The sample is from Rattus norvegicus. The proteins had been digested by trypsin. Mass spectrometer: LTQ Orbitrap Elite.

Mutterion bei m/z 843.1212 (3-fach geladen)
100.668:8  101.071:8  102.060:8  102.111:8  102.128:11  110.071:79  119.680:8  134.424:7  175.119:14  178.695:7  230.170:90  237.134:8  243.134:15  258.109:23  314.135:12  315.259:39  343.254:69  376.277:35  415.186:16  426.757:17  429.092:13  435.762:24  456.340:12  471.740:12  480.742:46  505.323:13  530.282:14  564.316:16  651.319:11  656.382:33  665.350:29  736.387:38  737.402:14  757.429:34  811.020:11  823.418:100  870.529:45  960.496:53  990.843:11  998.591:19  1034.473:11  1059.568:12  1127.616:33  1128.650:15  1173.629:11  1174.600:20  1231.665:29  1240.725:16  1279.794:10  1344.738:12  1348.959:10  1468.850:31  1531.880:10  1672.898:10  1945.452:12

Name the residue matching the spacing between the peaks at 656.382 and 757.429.
Between the peaks lies a gap of 101.047, matching threonine (T), for which the residue mass is 101.048.

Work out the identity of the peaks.
376.277 y1 | 505.323 y2 | 665.350 y3 | 736.387 y4 | 823.418 y5 | 480.742 y6^2 | 530.282 y7^2 | 343.254 b1 | 656.382 b4 | 757.429 b5 | 1127.616 b8 | 471.740 y6-H2O^2 | 315.259 a1 | 237.134 VH internal | 243.134 EL internal | 258.109 QE internal | 314.135 PTD internal | 415.186 PTDT internal | 101.071 immonium Q | 110.071 immonium H | 230.170 whole tag

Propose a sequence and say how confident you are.
(tmt)-LPTDTLQELLDVHSAC(cam)EK(tmt), confident, 99%

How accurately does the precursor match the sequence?
The m/z calculates to 843.1208, so the error is +0.5 ppm.

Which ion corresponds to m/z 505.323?
The ion y2 accounts for m/z 505.323: the last 2 residues (EK), charge 1+.

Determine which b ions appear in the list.
b1, b4, b5 and b8.

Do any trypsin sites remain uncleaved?
Zero.